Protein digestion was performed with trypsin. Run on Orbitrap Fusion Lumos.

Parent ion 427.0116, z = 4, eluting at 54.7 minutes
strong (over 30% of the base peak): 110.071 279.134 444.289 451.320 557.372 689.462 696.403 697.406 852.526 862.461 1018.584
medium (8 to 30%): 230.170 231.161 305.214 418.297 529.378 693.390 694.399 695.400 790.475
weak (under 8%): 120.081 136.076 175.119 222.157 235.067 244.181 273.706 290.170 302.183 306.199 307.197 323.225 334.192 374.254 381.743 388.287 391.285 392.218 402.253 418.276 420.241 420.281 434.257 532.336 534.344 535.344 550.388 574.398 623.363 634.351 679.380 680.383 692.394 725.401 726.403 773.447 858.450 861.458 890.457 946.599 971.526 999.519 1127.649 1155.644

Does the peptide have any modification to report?
Yes, specifically a TMTpro tag on the N-terminus and a TMTpro tag on K9.

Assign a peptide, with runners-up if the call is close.
[TMTpro]-LRSEIDHVK[TMTpro], probability 99%

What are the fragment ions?
110.071,immonium H
305.214,tag ion
418.297,b1+
451.320,y1+
550.388,y2+
557.372,b2-NH3+
574.398,b2+
773.447,b4-NH3+
790.475,b4+
1018.584,b6+
1127.649,a7+
1155.644,b7+

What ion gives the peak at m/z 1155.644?
The identity of the m/z 1155.644 peak is b7+: the first 7 residues (LRSEIDH), charge 1+.

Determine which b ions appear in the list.
b1, b2, b4, b6 and b7.